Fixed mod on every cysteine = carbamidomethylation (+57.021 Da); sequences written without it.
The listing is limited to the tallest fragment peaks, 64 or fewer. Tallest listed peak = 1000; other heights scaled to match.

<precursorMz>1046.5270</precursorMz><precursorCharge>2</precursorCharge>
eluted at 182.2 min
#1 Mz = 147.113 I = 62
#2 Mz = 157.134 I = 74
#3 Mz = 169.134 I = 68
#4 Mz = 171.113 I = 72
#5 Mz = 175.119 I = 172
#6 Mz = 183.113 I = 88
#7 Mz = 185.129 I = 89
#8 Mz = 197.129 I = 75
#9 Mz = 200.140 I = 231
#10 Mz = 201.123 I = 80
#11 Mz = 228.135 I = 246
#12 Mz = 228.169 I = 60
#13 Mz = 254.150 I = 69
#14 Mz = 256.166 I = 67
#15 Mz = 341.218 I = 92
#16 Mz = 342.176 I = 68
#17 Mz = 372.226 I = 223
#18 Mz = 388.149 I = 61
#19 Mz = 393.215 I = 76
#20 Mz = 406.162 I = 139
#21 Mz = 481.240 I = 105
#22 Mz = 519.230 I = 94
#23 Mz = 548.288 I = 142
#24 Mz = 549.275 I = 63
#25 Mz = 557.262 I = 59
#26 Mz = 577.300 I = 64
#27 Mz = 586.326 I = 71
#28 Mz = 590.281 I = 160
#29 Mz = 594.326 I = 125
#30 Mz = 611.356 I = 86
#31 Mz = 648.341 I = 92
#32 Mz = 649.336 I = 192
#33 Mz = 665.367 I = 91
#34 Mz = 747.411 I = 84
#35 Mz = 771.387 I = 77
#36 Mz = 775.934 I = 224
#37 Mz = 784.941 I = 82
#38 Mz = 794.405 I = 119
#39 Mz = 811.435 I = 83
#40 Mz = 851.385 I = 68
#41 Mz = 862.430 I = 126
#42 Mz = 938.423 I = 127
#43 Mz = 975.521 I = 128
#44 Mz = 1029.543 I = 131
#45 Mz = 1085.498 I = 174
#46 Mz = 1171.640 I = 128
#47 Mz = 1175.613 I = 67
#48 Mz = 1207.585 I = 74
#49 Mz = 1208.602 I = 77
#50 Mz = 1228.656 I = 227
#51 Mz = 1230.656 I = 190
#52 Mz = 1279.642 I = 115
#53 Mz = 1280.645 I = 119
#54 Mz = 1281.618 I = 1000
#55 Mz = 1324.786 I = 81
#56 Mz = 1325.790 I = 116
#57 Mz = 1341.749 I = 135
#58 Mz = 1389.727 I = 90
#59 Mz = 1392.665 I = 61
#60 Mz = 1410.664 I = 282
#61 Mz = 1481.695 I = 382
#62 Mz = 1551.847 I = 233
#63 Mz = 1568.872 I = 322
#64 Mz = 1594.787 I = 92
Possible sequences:
1. GIVNNLAEPVFSSDTP[+15.9949]M[+15.9949]IR (prob. 75%)
Measured neutral mass: 2091.039 Da
What each peak is:
#1 Mz = 147.113 I = 62 label = ?
#2 Mz = 157.134 I = 74 label = ?
#3 Mz = 169.134 I = 68 label = ?
#4 Mz = 171.113 I = 72 label = b2
#5 Mz = 175.119 I = 172 label = y1
#6 Mz = 183.113 I = 88 label = ?
#7 Mz = 185.129 I = 89 label = ?
#8 Mz = 197.129 I = 75 label = ?
#9 Mz = 200.140 I = 231 label = ?
#10 Mz = 201.123 I = 80 label = ?
#11 Mz = 228.135 I = 246 label = ?
#12 Mz = 228.169 I = 60 label = ?
#13 Mz = 254.150 I = 69 label = ?
#14 Mz = 256.166 I = 67 label = ?
#15 Mz = 341.218 I = 92 label = ?
#16 Mz = 342.176 I = 68 label = int NNL
#17 Mz = 372.226 I = 223 label = ?
#18 Mz = 388.149 I = 61 label = ?
#19 Mz = 393.215 I = 76 label = ?
#20 Mz = 406.162 I = 139 label = ?
#21 Mz = 481.240 I = 105 label = b5-NH3
#22 Mz = 519.230 I = 94 label = ?
#23 Mz = 548.288 I = 142 label = y4
#24 Mz = 549.275 I = 63 label = ?
#25 Mz = 557.262 I = 59 label = ?
#26 Mz = 577.300 I = 64 label = ?
#27 Mz = 586.326 I = 71 label = ?
#28 Mz = 590.281 I = 160 label = ?
#29 Mz = 594.326 I = 125 label = b6-NH3
#30 Mz = 611.356 I = 86 label = b6
#31 Mz = 648.341 I = 92 label = ?
#32 Mz = 649.336 I = 192 label = y5
#33 Mz = 665.367 I = 91 label = b7-NH3
#34 Mz = 747.411 I = 84 label = ?
#35 Mz = 771.387 I = 77 label = ?
#36 Mz = 775.934 I = 224 label = ?
#37 Mz = 784.941 I = 82 label = ?
#38 Mz = 794.405 I = 119 label = b8-NH3
#39 Mz = 811.435 I = 83 label = b8
#40 Mz = 851.385 I = 68 label = y7
#41 Mz = 862.430 I = 126 label = ?
#42 Mz = 938.423 I = 127 label = y8
#43 Mz = 975.521 I = 128 label = ?
#44 Mz = 1029.543 I = 131 label = ?
#45 Mz = 1085.498 I = 174 label = y9
#46 Mz = 1171.640 I = 128 label = ?
#47 Mz = 1175.613 I = 67 label = ?
#48 Mz = 1207.585 I = 74 label = ?
#49 Mz = 1208.602 I = 77 label = ?
#50 Mz = 1228.656 I = 227 label = ?
#51 Mz = 1230.656 I = 190 label = ?
#52 Mz = 1279.642 I = 115 label = ?
#53 Mz = 1280.645 I = 119 label = ?
#54 Mz = 1281.618 I = 1000 label = y11
#55 Mz = 1324.786 I = 81 label = ?
#56 Mz = 1325.790 I = 116 label = ?
#57 Mz = 1341.749 I = 135 label = ?
#58 Mz = 1389.727 I = 90 label = ?
#59 Mz = 1392.665 I = 61 label = y12-H2O
#60 Mz = 1410.664 I = 282 label = y12
#61 Mz = 1481.695 I = 382 label = y13
#62 Mz = 1551.847 I = 233 label = ?
#63 Mz = 1568.872 I = 322 label = ?
#64 Mz = 1594.787 I = 92 label = y14

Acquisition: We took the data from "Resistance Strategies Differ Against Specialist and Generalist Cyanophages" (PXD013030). Peptides were generated by digestion with trypsin. Tandem mass spectra were obtained on Q Exactive by means of HCD fragmentation.